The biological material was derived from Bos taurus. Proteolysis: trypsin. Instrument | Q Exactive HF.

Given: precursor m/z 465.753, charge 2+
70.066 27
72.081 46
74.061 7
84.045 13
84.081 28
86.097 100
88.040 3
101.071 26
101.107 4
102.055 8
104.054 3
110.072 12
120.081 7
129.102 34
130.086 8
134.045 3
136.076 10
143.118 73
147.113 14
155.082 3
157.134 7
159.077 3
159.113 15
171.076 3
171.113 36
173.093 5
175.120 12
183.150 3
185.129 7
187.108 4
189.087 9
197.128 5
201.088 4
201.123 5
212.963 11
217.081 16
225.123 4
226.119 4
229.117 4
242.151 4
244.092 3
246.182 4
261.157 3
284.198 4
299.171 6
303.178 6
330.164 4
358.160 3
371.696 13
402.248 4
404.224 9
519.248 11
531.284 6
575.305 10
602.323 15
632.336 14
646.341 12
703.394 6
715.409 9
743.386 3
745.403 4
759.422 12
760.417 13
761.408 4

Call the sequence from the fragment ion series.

Charge 2+ and m/z 465.753 put the neutral mass of the precursor at 929.491 Da.

y ladder, starting at 19.018 for water plus a proton, read from the C-terminus:
y1 175.120: +156.102 = R
y2 303.178: +128.058 = Q
y3 404.224: +101.046 = T
y4 519.248: +115.024 = D
y5 632.336: +113.088 = L/I
MH+ - last y ion: 298.16 = a gap (residues unknown)

b series, read from the N-terminus, starting from a proton (1.007):
b2 171.113: +170.106 = a mass that would fit A + V, or G + L/I
b3 299.171: +128.058 = Q

From these steps alone: (170.106 Da)QLDTQR. Leu and Ile weigh the same, so both are written L.

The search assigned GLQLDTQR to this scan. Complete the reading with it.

The gap of 170.106 is GL, calculated 170.106.
Peptide mass: 929.493 Da (calculated).

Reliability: 99%
Fragment annotation:
mz,ion
74.061,immonium T
84.045,immonium Q-NH3
86.097,immonium L/I
88.040,immonium D
101.071,immonium Q
143.118,a2
171.113,b2
175.120,y1
299.171,b3
303.178,y2
330.164,LDT internal
371.696,y6-H2O(2+)
404.224,y3
519.248,y4
632.336,y5
Likely also present: AVLAAEEVK (2+), giving y1 147.113, y2 246.182, b3 284.198, y5 575.305, y6 646.341, y7 759.422